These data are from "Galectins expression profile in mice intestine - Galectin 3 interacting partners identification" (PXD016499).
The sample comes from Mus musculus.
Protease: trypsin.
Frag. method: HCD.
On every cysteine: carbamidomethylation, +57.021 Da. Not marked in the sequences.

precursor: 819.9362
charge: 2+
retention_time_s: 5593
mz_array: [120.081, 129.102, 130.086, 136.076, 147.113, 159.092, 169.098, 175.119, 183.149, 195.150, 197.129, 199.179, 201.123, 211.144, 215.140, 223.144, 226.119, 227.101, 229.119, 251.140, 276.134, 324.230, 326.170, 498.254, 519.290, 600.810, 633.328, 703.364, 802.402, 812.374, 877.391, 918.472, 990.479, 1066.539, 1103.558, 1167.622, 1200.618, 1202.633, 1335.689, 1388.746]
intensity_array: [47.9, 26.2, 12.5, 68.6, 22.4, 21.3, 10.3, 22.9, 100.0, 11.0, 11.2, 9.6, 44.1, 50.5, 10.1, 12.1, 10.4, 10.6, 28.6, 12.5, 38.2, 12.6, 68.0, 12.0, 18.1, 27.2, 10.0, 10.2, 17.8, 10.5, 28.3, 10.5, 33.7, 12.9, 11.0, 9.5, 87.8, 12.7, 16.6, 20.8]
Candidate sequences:
  DLPIPIITYDTYSK (prob. 0.99)
Monoisotopic mass: 1637.8552 Da
Explained intensity: 66%
Backbone bonds with an ion: 8 of 13
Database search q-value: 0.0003
From protein: Beta-chimaerin (Chn2, Q80XD1)
Observed mass: 1637.858 Da
Labelled peaks: 147.11 y1, 498.25 y4, 877.39 y7, 990.48 y8, 1103.56 y9, 1200.62 y10, 600.81 y10^2+, 229.12 b2, 326.17 b3, 129.10 y1-H2O, 130.09 y1-NH3, 201.12 a2, 183.15 int LP-CO, 197.13 int IT-H2O, 211.14 int LP, 215.14 int IT, 324.23 int LPI, 703.36 int PIITYD, 136.08 imm Y